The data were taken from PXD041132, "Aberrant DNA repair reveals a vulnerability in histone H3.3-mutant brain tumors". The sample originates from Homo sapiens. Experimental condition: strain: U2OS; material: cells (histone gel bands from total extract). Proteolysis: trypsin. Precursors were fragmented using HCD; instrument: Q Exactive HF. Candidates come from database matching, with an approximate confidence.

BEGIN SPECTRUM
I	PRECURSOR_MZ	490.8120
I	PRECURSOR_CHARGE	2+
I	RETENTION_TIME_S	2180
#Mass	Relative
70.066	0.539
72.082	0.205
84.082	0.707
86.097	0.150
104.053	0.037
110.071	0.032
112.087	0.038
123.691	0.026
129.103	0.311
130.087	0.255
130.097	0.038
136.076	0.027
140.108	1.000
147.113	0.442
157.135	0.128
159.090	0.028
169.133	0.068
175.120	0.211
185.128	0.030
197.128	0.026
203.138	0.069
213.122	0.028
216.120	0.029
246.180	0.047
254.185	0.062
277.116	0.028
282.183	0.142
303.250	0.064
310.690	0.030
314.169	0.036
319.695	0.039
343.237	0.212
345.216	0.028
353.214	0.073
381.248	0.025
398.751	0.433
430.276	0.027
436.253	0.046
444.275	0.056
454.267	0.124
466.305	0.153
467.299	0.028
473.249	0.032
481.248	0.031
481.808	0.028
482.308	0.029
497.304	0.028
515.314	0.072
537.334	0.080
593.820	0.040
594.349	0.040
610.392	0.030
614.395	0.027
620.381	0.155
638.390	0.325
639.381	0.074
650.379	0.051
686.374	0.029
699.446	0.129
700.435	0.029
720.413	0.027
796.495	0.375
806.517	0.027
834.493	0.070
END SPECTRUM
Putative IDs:
- K(prop)PK(prop)ATPVK	0.55
- (prop)-KPK(prop)ATPVK	0.35
Source protein: Histone H1.0 (H1-0, P07305)
Protein positions: 137-144
Taxon: Homo sapiens
Precursor neutral mass: 979.609 Da
Annotation under the best match:
- 70.066: imm(P)
- 72.082: imm(V)
- 84.082: imm(K-NH3)
- 129.103: y(1)-H2O
- 130.087: y(1)-NH3
- 147.113: y(1)
- 157.135: a(1)
- 169.133: internal PV-CO
- 197.128: internal PV
- 246.180: y(2)
- 254.185: a(2)
- 282.183: b(2)
- 310.690: b(5)-H2O²⁺
- 319.695: b(5)²⁺
- 343.237: y(3)
- 398.751: y(7)²⁺
- 444.275: y(4)
- 454.267: internal PK(prop)AT
- 466.305: b(3)
- 481.808: precursor-H2O²⁺
- 482.308: precursor-H2O²⁺ iso1
- 497.304: y(5)-H2O
- 515.314: y(5)
- 537.334: b(4)
- 610.392: a(5)
- 620.381: b(5)-H2O
- 638.390: b(5)
- 699.446: y(6)
- 796.495: y(7)
- 806.517: a(7)
- 834.493: b(7)